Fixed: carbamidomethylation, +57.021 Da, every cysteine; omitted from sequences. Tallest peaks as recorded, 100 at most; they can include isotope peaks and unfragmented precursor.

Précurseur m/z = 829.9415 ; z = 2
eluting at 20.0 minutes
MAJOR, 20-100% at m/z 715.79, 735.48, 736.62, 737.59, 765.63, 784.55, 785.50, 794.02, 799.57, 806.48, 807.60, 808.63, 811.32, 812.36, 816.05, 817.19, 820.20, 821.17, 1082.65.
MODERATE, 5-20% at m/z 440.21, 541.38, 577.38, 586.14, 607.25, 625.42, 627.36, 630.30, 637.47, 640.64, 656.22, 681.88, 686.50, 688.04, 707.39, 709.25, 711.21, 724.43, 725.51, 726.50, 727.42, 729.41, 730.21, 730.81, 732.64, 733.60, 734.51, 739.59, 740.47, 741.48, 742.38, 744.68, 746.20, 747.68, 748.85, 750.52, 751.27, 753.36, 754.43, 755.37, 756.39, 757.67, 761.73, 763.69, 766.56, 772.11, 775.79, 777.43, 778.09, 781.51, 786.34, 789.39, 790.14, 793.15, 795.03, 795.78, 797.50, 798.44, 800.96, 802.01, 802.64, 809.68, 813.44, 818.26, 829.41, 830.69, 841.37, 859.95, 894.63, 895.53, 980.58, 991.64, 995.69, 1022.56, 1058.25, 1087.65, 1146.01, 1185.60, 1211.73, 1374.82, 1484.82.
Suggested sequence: GKVYESTEKYSVLR
Confidence: 0.99
Also possible: none
Modifications: none
Chemical formula: C74H119N19O24
Monoisotopic mass: 1657.8675 Da
Precursor error: +0.5 ppm
Share of listed intensity explained: 16%
Bonds covered: 9 of 13
From protein: GTPase Der (der, P64059)
Observed mass: 1657.868 Da
Residues the ladder does not order: G1-K2, T7-E8, S11-L13
Peak assignments:
- y(5), 637.47
- y(6) +K, 765.63
- y(8) +TE, 995.69
- y(9) +S, 1082.65
- y(10) +E, 1211.73
- y(11) +Y, 1374.82
- y(11)++, 688.04
- y(12)++ +V, 737.59
- b(5), 577.38
- b(9), 1022.56
- b(10) +Y, 1185.60
- b(13) +SVL, 1484.82
- y(7) or b(8), 894.63
- precursor-H2O++, 821.17
- y(6) iso1, 766.56

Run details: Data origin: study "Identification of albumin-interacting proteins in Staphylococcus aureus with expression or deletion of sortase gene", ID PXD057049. Organism of origin: Staphylococcus aureus. Experimental condition: genotype: wild type; treatment: albumin bait; extract: albumin pull-down. Peptides were generated by digestion with trypsin. Precursors were fragmented using CID; instrument: LTQ Orbitrap Elite. Fragment m/z values are accurate only to about 0.5.